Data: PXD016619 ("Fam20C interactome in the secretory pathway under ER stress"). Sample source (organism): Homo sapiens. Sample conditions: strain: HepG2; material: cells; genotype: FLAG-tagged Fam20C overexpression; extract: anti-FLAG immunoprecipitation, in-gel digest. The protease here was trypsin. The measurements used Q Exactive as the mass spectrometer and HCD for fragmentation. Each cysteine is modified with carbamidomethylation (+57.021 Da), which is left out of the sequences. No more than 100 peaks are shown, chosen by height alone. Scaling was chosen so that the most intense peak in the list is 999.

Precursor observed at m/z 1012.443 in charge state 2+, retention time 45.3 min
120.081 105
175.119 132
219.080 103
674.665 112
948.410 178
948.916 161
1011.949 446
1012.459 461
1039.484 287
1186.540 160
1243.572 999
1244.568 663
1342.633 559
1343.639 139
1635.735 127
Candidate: M(ox)AGNEYVGFSNATFQSER - 0.90
Modified residues: oxidation on M1; Calculated monoisotopic mass: 2022.8742 Da; Bond coverage: 6 of 17; Organism: Homo sapiens; Residues whose order the peaks leave open: M1-A2, G3-Y6, S10-E17
Identified fragments: 120.081: imm(F), 175.119: y1, 219.080: b2, 1039.484: y9, 1186.540: y10, 1243.572: y11, 1244.568: y11 iso1, 1342.633: y12, 1343.639: y12 iso1